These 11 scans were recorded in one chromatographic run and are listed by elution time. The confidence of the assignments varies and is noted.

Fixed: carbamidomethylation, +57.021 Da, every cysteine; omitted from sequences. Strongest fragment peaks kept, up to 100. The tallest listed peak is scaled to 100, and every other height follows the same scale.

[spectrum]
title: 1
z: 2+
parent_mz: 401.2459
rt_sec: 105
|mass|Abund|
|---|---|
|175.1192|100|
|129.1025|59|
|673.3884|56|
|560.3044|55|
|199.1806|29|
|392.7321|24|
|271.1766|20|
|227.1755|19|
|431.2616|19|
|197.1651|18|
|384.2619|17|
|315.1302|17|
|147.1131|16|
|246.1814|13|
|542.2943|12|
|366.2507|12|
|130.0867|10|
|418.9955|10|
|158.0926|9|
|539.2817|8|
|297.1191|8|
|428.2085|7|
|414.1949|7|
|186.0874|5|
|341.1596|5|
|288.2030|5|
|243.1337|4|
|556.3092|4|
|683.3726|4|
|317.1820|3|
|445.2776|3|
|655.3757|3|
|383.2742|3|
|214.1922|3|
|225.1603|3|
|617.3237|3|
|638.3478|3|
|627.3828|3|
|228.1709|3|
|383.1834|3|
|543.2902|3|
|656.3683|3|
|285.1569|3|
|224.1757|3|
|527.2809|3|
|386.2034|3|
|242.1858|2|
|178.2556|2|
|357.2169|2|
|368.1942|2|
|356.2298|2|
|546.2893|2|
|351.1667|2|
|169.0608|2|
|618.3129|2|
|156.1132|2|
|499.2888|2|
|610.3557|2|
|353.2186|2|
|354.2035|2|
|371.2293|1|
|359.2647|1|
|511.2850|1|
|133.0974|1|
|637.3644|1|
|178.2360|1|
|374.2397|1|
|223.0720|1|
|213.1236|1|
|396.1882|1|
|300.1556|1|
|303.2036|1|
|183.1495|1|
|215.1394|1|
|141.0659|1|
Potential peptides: {"KIEGQVK": "99%"}
Precursor mass error: +2.0 ppm
Cleavages seen: 6 of 6
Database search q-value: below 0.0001
Residues whose order the peaks leave open: none
Peaks accounted for: 147.1131 = y1 +K, 246.1814 = y2 +V, 374.2397 = y3 +Q, 431.2616 = y4 +G, 560.3044 = y5 +E, 673.3884 = y6 +I, 242.1858 = b2 +KI, 371.2293 = b3 +E, 556.3092 = b5 +GQ, 655.3757 = b6 +V, 129.1025 = y1-H2O, 130.0867 = y1-NH3, 228.1709 = y2-H2O, 356.2298 = y3-H2O, 357.2169 = y3-NH3, 542.2943 = y5-H2O, 656.3683 = y6-NH3, 224.1757 = b2-H2O, 225.1603 = b2-NH3, 353.2186 = b3-H2O, 354.2035 = b3-NH3, 539.2817 = b5-NH3, 637.3644 = b6-H2O, 638.3478 = b6-NH3, 214.1922 = a2, 627.3828 = a6, 392.7321 = prec-NH3²⁺, 285.1569 = internal GQV, 297.1191 = internal EGQ-H2O, 300.1556 = internal IEG, 315.1302 = internal EGQ

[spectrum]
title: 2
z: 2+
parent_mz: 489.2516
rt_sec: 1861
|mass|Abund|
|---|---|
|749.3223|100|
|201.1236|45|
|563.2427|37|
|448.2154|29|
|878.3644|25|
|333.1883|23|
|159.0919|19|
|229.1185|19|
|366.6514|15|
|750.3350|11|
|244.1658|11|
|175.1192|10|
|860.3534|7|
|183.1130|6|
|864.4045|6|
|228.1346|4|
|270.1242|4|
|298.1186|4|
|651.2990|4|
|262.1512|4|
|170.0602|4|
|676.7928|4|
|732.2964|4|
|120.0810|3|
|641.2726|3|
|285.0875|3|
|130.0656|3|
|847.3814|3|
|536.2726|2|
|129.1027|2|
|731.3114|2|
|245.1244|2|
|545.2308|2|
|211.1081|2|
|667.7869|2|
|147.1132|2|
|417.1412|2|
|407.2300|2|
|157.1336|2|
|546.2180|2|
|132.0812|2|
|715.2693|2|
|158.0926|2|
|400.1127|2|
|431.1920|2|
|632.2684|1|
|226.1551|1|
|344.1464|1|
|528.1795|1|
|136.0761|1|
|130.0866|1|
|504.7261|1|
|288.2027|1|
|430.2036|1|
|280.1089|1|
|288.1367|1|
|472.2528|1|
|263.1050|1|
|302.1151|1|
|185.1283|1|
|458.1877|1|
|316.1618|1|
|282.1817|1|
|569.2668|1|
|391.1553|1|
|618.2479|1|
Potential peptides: {"LNVDEYPK": "90%"}
Precursor mass error: +2.1 ppm
Cleavages seen: 7 of 7
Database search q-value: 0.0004
Residues whose order the peaks leave open: none
Peaks accounted for: 147.1132 = y1 +K, 244.1658 = y2 +P, 407.2300 = y3 +Y, 536.2726 = y4 +E, 651.2990 = y5 +D, 864.4045 = y7 +NV, 228.1346 = b2 +LN, 129.1027 = y1-H2O, 130.0866 = y1-NH3, 226.1551 = y2-H2O, 847.3814 = y7-NH3, 211.1081 = b2-NH3, 136.0761 = imm Y
Likely also present: VEWDDASR (2+, m/z 489.22): 175.1192 = y1, 229.1185 = b2, 262.1512 = y2, 333.1883 = y3, 448.2154 = y4, 563.2427 = y5, 749.3223 = y6, 878.3644 = y7

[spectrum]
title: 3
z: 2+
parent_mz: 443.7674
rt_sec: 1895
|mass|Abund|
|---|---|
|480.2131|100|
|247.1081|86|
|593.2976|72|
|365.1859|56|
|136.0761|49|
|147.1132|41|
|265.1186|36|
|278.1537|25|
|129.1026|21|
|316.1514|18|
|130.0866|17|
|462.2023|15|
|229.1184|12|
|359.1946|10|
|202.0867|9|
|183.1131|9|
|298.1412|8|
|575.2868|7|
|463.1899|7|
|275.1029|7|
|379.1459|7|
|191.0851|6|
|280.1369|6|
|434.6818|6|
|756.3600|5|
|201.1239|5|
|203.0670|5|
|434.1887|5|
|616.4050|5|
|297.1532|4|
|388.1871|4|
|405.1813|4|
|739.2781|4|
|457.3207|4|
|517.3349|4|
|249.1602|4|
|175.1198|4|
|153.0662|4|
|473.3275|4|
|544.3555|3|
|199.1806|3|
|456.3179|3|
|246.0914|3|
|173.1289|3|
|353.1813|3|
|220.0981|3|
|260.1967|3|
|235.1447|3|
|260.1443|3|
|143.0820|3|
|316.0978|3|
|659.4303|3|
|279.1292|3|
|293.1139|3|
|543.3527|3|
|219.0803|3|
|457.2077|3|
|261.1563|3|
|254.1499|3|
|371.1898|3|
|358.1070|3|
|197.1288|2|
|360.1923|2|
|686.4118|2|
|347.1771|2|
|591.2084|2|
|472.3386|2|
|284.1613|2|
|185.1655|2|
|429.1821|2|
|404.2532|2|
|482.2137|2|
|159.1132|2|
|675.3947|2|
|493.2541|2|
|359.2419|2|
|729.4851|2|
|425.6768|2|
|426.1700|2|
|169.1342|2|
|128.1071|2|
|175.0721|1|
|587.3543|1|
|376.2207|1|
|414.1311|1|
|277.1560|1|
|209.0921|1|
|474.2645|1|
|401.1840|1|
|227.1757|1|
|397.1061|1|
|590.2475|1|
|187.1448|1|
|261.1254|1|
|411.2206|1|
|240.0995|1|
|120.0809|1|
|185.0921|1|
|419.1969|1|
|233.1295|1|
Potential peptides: {"VTTLIPDK": "85%", "something else": "15%"}
Precursor mass error: +3.5 ppm
Cleavages seen: 3 of 7
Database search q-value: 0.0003
Residues whose order the peaks leave open: V1-T2, T3-I5, P6-D7
Peaks accounted for: 147.1132 = y1 +K, 359.1946 = y3 +PD, 686.4118 = y6 +TLI, 201.1239 = b2 +VT, 129.1026 = y1-H2O, 130.0866 = y1-NH3, 183.1131 = b2-H2O, 284.1613 = b3-H2O, 173.1289 = a2
Likely also present: GTIVIGTVK (2+, m/z 444.28): 404.2532 = y4, 517.3349 = y5, 616.4050 = y6, 729.4851 = y7

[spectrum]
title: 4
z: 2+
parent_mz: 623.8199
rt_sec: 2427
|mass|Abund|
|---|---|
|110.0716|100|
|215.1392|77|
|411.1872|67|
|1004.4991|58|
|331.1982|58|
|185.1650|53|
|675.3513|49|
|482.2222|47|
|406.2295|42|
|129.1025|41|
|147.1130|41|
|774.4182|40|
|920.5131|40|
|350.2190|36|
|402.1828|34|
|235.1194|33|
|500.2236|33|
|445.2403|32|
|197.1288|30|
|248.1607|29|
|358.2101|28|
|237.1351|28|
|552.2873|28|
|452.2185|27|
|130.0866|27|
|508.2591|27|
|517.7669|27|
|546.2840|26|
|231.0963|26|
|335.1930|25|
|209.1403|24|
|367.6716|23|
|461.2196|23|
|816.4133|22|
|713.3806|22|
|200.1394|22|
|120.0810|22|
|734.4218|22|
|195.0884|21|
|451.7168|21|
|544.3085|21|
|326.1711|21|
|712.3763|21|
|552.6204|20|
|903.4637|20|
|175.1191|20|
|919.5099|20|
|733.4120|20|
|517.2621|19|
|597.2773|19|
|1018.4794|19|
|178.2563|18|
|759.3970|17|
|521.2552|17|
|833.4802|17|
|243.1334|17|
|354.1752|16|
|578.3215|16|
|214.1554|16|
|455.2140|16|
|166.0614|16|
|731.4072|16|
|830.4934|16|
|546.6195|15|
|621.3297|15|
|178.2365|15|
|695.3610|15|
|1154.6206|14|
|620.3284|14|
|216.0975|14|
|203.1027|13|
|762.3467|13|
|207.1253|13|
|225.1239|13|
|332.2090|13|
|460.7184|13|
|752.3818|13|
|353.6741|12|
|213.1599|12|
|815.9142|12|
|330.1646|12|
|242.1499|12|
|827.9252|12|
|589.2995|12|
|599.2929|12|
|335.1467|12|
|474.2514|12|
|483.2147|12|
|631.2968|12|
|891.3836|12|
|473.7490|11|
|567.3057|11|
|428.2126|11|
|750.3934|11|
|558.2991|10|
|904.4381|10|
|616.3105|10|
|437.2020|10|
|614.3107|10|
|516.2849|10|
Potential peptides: {"EITEVMVNPSK": "99%"}
Precursor mass error: -1.8 ppm
Cleavages seen: 8 of 10
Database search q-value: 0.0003
Residues whose order the peaks leave open: E1-I2, P9-S10
Peaks accounted for: 147.1130 = y1 +K, 331.1982 = y3 +PS, 445.2403 = y4 +N, 544.3085 = y5 +V, 675.3513 = y6 +M, 774.4182 = y7 +V, 903.4637 = y8 +E, 1004.4991 = y9 +T, 243.1334 = b2 +EI, 129.1025 = y1-H2O, 130.0866 = y1-NH3, 428.2126 = y4-NH3, 225.1239 = b2-H2O, 326.1711 = b3-H2O, 455.2140 = b4-H2O, 215.1392 = a2, 330.1646 = internal TEV
Likely also present: IVHGGTFPHSVLVDASTK (3+, m/z 622.34): 213.1599 = b2, 248.1607 = y2, 335.1930 = y3, 350.2190 = b3, 406.2295 = y4, 521.2552 = y5, 620.3284 = y6, 712.3763 = b7, 733.4120 = y7, 919.5099 = y9

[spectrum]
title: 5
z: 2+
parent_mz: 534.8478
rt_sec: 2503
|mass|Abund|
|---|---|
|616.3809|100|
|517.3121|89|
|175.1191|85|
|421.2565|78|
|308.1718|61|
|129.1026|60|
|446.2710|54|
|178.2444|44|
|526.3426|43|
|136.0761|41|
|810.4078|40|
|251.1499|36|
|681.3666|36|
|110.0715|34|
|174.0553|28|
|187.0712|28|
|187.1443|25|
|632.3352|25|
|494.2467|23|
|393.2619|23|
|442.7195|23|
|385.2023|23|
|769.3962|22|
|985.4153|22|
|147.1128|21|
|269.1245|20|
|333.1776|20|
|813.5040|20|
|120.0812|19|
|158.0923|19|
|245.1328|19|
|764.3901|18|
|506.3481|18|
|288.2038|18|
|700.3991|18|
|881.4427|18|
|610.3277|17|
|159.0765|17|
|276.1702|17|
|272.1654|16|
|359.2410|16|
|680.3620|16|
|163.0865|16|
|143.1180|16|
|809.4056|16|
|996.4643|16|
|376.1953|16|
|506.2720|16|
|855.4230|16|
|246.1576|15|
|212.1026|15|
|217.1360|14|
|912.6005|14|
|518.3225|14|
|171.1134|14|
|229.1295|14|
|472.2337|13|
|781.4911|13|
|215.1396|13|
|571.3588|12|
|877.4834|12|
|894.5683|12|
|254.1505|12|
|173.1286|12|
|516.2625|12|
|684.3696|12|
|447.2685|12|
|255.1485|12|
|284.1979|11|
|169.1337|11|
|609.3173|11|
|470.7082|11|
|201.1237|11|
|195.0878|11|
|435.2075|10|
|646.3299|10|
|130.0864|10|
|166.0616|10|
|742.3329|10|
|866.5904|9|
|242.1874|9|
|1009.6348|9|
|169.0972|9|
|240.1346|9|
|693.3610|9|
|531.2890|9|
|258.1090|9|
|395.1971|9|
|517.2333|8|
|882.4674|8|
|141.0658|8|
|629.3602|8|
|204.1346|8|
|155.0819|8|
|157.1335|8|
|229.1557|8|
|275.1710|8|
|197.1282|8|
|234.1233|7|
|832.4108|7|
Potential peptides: {"RVTTLPLLR": "90%"}
Precursor mass error: -0.4 ppm
Cleavages seen: 5 of 8
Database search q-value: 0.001
Source protein: Indole-3-glycerol phosphate synthase (trpC, Q2RIT7)
Residues: 107-115
Taxon: Moorella thermoacetica
Residues whose order the peaks leave open: T3-L5, P6-L7
Peaks accounted for: 175.1191 = y1 +R, 288.2038 = y2 +L, 813.5040 = y7, 912.6005 = y8 +V, 571.3588 = b5, 781.4911 = b7 +PL, 894.5683 = b8 +L, 158.0923 = y1-NH3, 526.3426 = prec-NH3²⁺
Likely also present: ADAEAYLGEK (2+, m/z 533.76): 147.1128 = y1, 187.0712 = b2, 258.1090 = b3, 333.1776 = y3, 680.3620 = y6, 809.4056 = y7

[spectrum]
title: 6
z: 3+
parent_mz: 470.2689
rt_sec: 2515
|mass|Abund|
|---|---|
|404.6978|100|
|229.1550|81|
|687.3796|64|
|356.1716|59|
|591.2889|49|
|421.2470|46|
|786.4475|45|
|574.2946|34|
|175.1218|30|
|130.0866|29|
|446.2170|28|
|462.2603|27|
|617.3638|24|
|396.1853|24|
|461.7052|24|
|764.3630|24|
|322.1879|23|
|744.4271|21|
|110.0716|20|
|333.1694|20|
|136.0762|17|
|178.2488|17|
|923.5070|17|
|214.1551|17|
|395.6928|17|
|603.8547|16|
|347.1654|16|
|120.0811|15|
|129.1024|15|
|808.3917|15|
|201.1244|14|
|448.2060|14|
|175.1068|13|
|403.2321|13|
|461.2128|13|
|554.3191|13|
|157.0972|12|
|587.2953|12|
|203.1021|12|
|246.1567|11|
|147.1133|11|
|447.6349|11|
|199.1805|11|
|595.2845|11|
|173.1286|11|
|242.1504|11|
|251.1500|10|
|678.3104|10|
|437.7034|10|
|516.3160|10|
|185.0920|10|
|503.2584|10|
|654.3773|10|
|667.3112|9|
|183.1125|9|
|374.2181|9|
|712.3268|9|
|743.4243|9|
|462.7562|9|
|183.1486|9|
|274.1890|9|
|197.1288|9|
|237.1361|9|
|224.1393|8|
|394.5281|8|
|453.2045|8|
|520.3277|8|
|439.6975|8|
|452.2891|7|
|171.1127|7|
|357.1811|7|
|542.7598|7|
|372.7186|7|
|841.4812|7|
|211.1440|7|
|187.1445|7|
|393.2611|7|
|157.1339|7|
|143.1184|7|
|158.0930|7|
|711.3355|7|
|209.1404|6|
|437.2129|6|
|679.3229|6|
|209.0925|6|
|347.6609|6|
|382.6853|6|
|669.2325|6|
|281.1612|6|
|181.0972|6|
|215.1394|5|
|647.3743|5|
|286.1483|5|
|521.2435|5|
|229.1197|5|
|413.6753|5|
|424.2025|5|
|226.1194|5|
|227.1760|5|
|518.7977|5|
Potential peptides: {"TTVALHVIAEAQR": "99%"}
Precursor mass error: +1.0 ppm
Cleavages seen: 11 of 12
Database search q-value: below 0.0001
Residues whose order the peaks leave open: A11-Q12
Peaks accounted for: 175.1218 = y1 +R, 374.2181 = y3 +AQ, 503.2584 = y4 +E, 574.2946 = y5 +A, 687.3796 = y6 +I, 786.4475 = y7 +V, 923.5070 = y8 +H, 462.2603 = y8²⁺, 518.7977 = y9²⁺ +L, 554.3191 = y10²⁺ +A, 603.8547 = y11²⁺ +V, 654.3773 = y12²⁺ +T, 203.1021 = b2 +TT, 158.0930 = y1-NH3, 286.1483 = y2-NH3, 185.0920 = b2-H2O, 175.1068 = a2, 322.1879 = internal ALH, 110.0716 = imm H

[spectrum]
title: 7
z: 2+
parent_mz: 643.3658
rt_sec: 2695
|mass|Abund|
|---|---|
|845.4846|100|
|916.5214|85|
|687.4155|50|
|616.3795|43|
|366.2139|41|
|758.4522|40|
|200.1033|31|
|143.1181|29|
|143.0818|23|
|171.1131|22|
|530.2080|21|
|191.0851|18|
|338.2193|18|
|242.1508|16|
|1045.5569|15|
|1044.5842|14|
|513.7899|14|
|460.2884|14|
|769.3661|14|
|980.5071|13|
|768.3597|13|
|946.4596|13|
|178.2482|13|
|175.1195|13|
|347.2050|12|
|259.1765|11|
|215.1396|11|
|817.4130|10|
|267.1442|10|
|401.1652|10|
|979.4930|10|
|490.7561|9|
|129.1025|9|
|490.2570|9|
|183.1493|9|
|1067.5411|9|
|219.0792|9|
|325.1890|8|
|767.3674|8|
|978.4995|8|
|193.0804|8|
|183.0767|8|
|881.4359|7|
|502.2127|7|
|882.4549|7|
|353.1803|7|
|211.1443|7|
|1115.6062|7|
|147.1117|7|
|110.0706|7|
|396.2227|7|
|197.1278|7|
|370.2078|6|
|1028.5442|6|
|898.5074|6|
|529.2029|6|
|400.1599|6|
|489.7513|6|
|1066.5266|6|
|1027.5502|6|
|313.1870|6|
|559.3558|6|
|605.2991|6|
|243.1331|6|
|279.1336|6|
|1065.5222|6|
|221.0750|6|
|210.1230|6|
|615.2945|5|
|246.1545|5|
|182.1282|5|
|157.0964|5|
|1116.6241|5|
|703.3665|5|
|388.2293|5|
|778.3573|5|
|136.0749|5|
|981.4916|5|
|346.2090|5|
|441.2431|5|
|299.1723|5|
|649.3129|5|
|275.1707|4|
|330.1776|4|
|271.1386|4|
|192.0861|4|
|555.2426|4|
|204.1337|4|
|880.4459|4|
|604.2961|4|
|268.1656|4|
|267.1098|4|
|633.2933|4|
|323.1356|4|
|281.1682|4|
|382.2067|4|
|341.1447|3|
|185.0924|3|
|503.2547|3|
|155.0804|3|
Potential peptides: {"GLAQASAAGVITAR": "99%"}
Precursor mass error: +1.6 ppm
Cleavages seen: 12 of 13
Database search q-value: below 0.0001
Residues whose order the peaks leave open: G1-L2
Peaks accounted for: 175.1195 = y1 +R, 246.1545 = y2 +A, 347.2050 = y3 +T, 460.2884 = y4 +I, 559.3558 = y5 +V, 616.3795 = y6 +G, 687.4155 = y7 +A, 758.4522 = y8 +A, 845.4846 = y9 +S, 916.5214 = y10 +A, 1044.5842 = y11 +Q, 1115.6062 = y12 +A, 171.1131 = b2 +GL, 242.1508 = b3 +A, 370.2078 = b4 +Q, 441.2431 = b5 +A, 330.1776 = y3-NH3, 898.5074 = y10-H2O, 1027.5502 = y11-NH3, 513.7899 = y11-H2O²⁺, 353.1803 = b4-NH3, 143.1181 = a2, 129.1025 = internal GV-CO, 143.0818 = internal AA, 157.0964 = internal GV, 197.1278 = internal IT-H2O, 200.1033 = internal AQ, 215.1396 = internal IT, 271.1386 = internal AQA, 299.1723 = internal AAGV, 313.1870 = internal LAQ
Likely also present: SMSPLYEEAAGK (2+, m/z 641.80): 147.1117 = y1, 204.1337 = y2, 219.0792 = b2, 275.1707 = y3, 346.2090 = y4, 604.2961 = y6, 880.4459 = y8

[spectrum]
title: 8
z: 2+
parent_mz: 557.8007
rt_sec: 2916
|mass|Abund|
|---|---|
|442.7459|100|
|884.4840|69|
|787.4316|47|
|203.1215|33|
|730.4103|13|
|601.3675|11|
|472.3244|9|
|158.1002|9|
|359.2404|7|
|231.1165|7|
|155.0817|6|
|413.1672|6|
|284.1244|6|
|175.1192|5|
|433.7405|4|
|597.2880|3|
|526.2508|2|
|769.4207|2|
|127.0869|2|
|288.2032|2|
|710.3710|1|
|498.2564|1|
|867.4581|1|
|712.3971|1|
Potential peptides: {"MVPGEEIAIR": "99%"}
Precursor mass error: +1.4 ppm
Cleavages seen: 8 of 9
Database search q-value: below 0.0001
Residues whose order the peaks leave open: M1-V2
Peaks accounted for: 175.1192 = y1 +R, 288.2032 = y2 +I, 359.2404 = y3 +A, 472.3244 = y4 +I, 601.3675 = y5 +E, 730.4103 = y6 +E, 787.4316 = y7 +G, 884.4840 = y8 +P, 442.7459 = y8²⁺, 231.1165 = b2 +MV, 712.3971 = y6-H2O, 769.4207 = y7-H2O, 867.4581 = y8-NH3, 433.7405 = y8-H2O²⁺, 203.1215 = a2, 127.0869 = internal PG-CO, 155.0817 = internal PG, 284.1244 = internal PGE, 413.1672 = internal PGEE, 526.2508 = internal PGEEI, 597.2880 = internal PGEEIA

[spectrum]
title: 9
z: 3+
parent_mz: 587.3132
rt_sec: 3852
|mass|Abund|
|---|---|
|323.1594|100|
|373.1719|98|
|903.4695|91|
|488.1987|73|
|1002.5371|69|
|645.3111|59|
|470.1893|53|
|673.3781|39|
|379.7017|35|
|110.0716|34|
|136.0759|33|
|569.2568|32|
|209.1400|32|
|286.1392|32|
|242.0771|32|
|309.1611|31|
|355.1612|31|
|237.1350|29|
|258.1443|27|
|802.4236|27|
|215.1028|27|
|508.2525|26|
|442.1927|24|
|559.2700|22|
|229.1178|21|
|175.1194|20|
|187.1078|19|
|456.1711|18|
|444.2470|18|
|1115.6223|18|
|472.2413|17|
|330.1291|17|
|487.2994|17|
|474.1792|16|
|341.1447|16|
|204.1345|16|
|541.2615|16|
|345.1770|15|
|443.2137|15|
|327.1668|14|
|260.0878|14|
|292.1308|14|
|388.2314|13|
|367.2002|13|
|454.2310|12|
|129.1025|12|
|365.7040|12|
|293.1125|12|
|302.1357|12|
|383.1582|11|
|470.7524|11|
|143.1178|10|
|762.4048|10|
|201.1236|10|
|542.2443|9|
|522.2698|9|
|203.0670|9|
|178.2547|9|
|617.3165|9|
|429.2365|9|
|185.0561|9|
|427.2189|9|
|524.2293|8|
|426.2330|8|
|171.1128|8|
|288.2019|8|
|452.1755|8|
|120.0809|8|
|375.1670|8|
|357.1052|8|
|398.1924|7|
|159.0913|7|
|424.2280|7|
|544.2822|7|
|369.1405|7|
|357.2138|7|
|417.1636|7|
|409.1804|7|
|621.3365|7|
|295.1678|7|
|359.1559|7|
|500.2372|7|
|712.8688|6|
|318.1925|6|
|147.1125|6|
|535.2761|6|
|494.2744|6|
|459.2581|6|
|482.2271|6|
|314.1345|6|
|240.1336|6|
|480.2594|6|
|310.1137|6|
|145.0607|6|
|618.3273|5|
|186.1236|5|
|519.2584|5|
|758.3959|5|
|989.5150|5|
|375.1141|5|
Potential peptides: {"HVVDGHIVTEWVVNR": "99%"}
Precursor mass error: +0.7 ppm
Cleavages seen: 11 of 14
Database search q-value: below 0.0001
Residues whose order the peaks leave open: H1-V2, D4-G5, V13-N14
Peaks accounted for: 175.1194 = y1 +R, 388.2314 = y3 +VN, 487.2994 = y4 +V, 673.3781 = y5 +W, 802.4236 = y6 +E, 903.4695 = y7 +T, 1002.5371 = y8 +V, 1115.6223 = y9 +I, 712.8688 = y12²⁺ +DGH, 762.4048 = y13²⁺ +V, 237.1350 = b2 +HV, 508.2525 = b5 +VDG, 645.3111 = b6 +H, 323.1594 = b6²⁺, 758.3959 = b7 +I, 379.7017 = b7²⁺, 429.2365 = b8²⁺ +V, 544.2822 = b10²⁺ +TE, 618.3273 = y10-NH3²⁺, 318.1925 = b3-H2O, 470.7524 = b9-H2O²⁺, 535.2761 = b10-H2O²⁺, 209.1400 = a2, 480.2594 = a5, 617.3165 = a6, 310.1137 = internal DGH, 409.1804 = internal VDGH, 110.0716 = imm H, 159.0913 = imm W

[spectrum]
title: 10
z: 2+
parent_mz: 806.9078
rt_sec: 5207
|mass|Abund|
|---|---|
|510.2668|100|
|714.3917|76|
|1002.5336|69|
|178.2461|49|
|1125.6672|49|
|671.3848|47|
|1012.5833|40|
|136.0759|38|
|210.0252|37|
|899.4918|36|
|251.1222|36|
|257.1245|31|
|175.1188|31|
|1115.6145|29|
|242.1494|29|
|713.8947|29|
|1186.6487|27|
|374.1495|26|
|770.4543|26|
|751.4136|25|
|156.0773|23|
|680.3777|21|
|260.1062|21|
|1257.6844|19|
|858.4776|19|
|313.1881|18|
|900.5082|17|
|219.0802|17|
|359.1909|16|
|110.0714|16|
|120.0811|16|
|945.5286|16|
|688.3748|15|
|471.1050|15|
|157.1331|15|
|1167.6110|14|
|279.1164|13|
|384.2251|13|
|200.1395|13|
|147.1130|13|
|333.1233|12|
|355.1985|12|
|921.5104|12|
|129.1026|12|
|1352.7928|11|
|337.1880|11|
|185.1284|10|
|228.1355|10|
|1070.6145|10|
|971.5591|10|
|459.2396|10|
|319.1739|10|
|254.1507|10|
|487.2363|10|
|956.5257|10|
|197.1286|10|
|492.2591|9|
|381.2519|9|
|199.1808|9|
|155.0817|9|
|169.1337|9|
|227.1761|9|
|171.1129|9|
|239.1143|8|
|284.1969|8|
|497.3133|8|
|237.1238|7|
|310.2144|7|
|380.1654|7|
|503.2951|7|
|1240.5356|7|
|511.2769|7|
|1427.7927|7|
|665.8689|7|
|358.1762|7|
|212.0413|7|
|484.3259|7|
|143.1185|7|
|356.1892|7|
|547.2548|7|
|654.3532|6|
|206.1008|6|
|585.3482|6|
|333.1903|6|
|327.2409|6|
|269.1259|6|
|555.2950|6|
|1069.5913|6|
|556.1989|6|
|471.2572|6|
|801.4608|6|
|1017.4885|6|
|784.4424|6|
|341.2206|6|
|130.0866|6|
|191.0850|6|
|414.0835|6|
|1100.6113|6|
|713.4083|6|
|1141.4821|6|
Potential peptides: {"M(+15.99)ANLGTETAFMVLAK": "90%"}
Precursor mass error: +0.6 ppm
Cleavages seen: 4 of 14
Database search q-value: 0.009
Residues whose order the peaks leave open: M1-A2, G5-A14
Peaks accounted for: 147.1130 = y1 +K, 1167.6110 = y11, 219.0802 = b2 +M(+15.99)A, 333.1233 = b3 +N, 129.1026 = y1-H2O, 130.0866 = y1-NH3, 200.1395 = y2-H2O, 155.0817 = b2-CH4SO, 269.1259 = b3-CH4SO, 191.0850 = a2, 120.0811 = imm F

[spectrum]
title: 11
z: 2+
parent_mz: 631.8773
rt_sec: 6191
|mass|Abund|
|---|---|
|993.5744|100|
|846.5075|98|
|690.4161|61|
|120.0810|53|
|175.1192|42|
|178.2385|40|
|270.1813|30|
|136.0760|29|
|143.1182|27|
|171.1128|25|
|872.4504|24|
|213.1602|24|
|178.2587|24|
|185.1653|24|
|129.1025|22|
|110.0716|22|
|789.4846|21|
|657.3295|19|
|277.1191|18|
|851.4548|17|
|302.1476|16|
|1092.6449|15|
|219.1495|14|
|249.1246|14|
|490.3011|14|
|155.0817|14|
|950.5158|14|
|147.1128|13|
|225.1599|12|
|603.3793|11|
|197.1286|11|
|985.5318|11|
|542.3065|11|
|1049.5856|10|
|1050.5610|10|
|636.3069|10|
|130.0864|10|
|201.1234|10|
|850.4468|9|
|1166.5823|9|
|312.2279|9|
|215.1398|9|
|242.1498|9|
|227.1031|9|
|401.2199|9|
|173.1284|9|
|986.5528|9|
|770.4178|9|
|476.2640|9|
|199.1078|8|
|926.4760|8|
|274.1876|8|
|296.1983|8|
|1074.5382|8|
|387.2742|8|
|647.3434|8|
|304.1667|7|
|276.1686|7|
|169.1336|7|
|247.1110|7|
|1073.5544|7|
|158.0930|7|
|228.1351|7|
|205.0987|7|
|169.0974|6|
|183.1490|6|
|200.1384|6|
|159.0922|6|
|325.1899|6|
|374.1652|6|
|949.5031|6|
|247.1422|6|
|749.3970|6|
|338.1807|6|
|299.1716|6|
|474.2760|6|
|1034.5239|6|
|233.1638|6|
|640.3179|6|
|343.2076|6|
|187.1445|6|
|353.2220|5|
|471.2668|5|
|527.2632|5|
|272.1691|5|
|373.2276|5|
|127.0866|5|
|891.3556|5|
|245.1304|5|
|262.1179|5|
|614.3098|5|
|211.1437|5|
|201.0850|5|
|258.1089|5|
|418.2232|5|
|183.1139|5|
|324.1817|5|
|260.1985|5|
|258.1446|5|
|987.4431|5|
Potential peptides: {"GLVFGVSITITR": "50%", "GLVFGVSLTITR": "50%"}
Peaks accounted for (top candidate): 175.1192 = y1 +R, 276.1686 = y2 +T, 490.3011 = y4 +TI, 603.3793 = y5 +I, 690.4161 = y6 +S, 789.4846 = y7 +V, 846.5075 = y8 +G, 993.5744 = y9 +F, 1092.6449 = y10 +V, 171.1128 = b2 +GL, 270.1813 = b3 +V, 474.2760 = b5 +FG, 158.0930 = y1-NH3, 143.1182 = a2, 304.1667 = internal VFG, 120.0810 = imm F

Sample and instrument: Sample source (organism): Moorella thermoacetica ATCC 39073. Cleavage enzyme: trypsin. Peptides were fragmented with HCD and the spectra were recorded on Orbitrap Fusion Lumos.